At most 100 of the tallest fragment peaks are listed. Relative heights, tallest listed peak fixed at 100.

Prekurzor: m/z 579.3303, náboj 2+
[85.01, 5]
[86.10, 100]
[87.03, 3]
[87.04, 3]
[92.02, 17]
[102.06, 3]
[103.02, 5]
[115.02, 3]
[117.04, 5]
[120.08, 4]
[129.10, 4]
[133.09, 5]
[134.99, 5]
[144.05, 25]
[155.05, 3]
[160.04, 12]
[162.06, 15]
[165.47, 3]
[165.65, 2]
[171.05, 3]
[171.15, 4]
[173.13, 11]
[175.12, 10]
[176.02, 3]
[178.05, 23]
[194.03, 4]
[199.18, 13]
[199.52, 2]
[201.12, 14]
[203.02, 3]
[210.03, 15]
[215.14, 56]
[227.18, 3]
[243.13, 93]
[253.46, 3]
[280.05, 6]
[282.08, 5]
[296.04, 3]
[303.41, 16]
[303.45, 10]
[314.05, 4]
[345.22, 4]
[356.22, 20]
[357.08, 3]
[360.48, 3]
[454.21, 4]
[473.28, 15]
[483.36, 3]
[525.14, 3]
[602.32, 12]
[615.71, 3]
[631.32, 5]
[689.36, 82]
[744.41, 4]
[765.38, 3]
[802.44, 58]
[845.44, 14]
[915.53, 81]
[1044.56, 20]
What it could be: {"IELLSEQGLR": "99%"}
PTMs: none | Elemental formula: C50H88N14O17 | Theoretical neutral mass: 1156.6452 Da | Cleavages seen: 8 of 9 | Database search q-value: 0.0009 | Species: Drosophila virilis | Precursor neutral mass: 1156.646 Da | Stretches of unproven order: G8-L9
Assignments: 175.12 -> y1, 345.22 -> y3, 473.28 -> y4, 602.32 -> y5, 689.36 -> y6, 802.44 -> y7, 915.53 -> y8, 1044.56 -> y9, 243.13 -> b2, 356.22 -> b3, 215.14 -> a2, 173.13 -> LS-28 internal, 199.18 -> LL-28 internal, 201.12 -> LS internal, 227.18 -> LL internal, 86.10 -> imm L/I, 102.06 -> imm E

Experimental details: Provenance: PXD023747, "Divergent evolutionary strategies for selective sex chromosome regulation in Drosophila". The material is from Drosophila virilis. The sample: treatment: FLAG-only control pull-down; extract: anti-FLAG affinity purification, on-bead tryptic digest. The sample was digested using trypsin. The spectra come from Q Exactive HF, and fragmentation was by HCD.